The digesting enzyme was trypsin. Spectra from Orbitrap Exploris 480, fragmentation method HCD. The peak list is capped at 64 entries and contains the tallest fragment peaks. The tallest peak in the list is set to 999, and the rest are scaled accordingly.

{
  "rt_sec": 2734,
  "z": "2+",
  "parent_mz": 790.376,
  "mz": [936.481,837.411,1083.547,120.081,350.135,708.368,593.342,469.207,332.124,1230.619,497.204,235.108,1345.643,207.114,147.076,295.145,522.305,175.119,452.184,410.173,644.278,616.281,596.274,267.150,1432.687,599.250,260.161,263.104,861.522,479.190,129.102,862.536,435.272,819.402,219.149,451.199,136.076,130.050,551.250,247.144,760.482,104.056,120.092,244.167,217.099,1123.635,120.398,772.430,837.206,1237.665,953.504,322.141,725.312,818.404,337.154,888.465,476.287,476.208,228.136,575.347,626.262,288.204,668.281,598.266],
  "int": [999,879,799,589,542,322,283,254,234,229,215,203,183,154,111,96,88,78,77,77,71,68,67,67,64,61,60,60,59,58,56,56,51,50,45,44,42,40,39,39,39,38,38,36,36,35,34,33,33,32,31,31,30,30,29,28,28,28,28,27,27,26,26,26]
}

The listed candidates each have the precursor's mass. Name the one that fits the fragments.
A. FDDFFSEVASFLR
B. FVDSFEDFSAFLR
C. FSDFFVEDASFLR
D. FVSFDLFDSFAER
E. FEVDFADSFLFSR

Choice C (FSDFFVEDASFLR).

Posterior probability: 99%
Peaks accounted for: 120.081 (imm F), 175.119 (y1), 207.114 (a2), 217.099 (b2-H2O), 219.149 (internal-FV-CO), 235.108 (b2), 247.144 (internal-FV), 263.104 (internal-DF), 267.150 (internal-FF-CO), 288.204 (y2), 295.145 (internal-FF), 322.141 (a3), 332.124 (b3-H2O), 350.135 (b3), 410.173 (internal-DFF), 435.272 (y3), 469.207 (a4), 479.190 (b4-H2O), 497.204 (b4), 522.305 (y4), 593.342 (y5), 616.281 (a5), 626.262 (b5-H2O), 644.278 (b5), 708.368 (y6), 819.402 (y7-H2O), 837.411 (y7), 936.481 (y8), 1083.547 (y9), 1230.619 (y10), 1345.643 (y11), 1432.687 (y12)